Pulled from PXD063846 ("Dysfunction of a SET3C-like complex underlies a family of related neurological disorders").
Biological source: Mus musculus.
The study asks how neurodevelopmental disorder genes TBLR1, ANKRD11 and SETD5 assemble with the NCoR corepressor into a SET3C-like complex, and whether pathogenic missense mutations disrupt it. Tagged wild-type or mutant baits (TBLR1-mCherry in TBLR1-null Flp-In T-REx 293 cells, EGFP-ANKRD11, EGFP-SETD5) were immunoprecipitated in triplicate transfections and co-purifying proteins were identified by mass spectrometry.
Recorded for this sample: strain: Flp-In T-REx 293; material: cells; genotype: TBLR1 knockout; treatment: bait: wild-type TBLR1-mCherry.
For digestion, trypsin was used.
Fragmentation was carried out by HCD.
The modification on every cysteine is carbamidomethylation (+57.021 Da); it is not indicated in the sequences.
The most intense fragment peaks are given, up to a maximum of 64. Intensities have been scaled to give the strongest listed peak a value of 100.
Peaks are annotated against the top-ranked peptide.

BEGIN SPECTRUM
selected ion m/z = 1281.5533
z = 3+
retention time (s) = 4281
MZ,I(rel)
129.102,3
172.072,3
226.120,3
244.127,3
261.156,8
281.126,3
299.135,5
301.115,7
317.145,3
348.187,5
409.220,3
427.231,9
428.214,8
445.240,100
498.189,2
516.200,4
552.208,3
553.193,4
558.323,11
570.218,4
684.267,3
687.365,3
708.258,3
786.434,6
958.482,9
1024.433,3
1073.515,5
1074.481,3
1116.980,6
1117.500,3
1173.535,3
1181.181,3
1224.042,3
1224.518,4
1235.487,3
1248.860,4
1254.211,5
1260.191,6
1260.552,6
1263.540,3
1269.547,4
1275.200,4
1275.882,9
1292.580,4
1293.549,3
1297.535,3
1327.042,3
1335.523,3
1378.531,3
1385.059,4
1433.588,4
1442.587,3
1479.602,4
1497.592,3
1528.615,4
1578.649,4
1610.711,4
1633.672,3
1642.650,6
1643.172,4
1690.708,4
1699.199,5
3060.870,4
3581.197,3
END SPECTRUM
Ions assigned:
  445.240 y4+
  558.323 y5+
  958.482 y9+
  427.231 y4-H2O+
  261.156 y2+
  428.214 y4-NH3+
  301.115 b3+
  1642.650 b31++
  786.434 y7+
  1116.980 y20++
  1699.199 b32++
  299.135 internal-PSN
  1073.515 y10+
  348.187 y3+
  1275.200 parent-H2O+++
  1690.708 b32-NH3++
  1433.588 b27-H2O++
  1385.059 b26++
  516.200 b5+
  1292.580 y23++
  1528.615 b29++
  570.218 b6-NH3+
  1181.181 y33+++
  1442.587 b27++
  1224.042 y22++
  172.072 b2+
  1378.531 b14-NH3+
  1633.672 b31-H2O++
  687.365 y6+
  1335.523 b25++
  244.127 y2-NH3+
  1024.433 y18++
  281.126 internal-PSN-H2O
  684.267 b7-NH3+
  129.102 y1-H2O+
  498.189 b5-H2O+
Candidates, best first: {"NGENTANGEENGAHTIANN[Deamidated]HTDM[Oxidation]MEVDGDVEIPSNK with an M+1 precursor": 0.75, "NGENTANGEENGAHTIAN[Deamidated]NHTDM[Oxidation]MEVDGDVEIPSNK with an M+1 precursor": 0.10}
Protein's organism: Mus musculus
Observed mass: 3841.638 Da (M+1 peak)